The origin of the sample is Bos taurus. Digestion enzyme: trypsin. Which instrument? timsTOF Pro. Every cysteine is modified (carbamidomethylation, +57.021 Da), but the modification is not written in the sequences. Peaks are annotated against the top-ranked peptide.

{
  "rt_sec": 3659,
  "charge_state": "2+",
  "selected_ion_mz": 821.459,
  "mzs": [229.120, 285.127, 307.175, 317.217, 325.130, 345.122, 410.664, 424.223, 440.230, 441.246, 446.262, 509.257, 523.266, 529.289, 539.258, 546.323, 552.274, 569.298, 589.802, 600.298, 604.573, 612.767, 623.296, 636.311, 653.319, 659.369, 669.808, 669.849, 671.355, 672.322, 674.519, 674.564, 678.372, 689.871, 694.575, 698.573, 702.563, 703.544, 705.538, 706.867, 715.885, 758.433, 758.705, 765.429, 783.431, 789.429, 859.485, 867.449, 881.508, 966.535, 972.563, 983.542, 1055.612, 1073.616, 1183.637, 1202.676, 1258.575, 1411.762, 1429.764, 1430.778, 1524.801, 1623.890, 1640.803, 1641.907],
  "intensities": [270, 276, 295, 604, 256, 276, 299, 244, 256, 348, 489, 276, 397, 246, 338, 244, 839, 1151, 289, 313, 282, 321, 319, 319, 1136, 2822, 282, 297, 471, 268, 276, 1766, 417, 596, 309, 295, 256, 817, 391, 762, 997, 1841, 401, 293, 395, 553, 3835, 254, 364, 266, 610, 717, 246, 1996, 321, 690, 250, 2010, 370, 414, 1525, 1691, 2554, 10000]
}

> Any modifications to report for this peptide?
None to report.

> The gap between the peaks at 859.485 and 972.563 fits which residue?
The gap equals 113.078 and corresponds to leucine or isoleucine (L/I), which has a residue mass of 113.084.

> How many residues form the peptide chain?
Peptide length = 16 residues.

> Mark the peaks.
317.217 → y3
424.223 → b5-NH3
441.246 → b5
446.262 → y4
552.274 → b6-NH3
569.298 → b6
653.319 → b7-NH3
659.369 → y6
678.372 → y13-NH3(2+)
706.867 → y14-NH3(2+)
758.433 → y7
765.429 → b8-H2O
783.431 → b8
859.485 → y8
867.449 → b9-NH3
966.535 → b10-NH3
972.563 → y9
983.542 → b10
1055.612 → y10-H2O
1073.616 → y10
1411.762 → y14-H2O
1429.764 → y14
1430.778 → y14 isotope
1641.907 → precursor

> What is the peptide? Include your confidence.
{"VLGGNQTLTVNVEGIK": "very high, 99%"}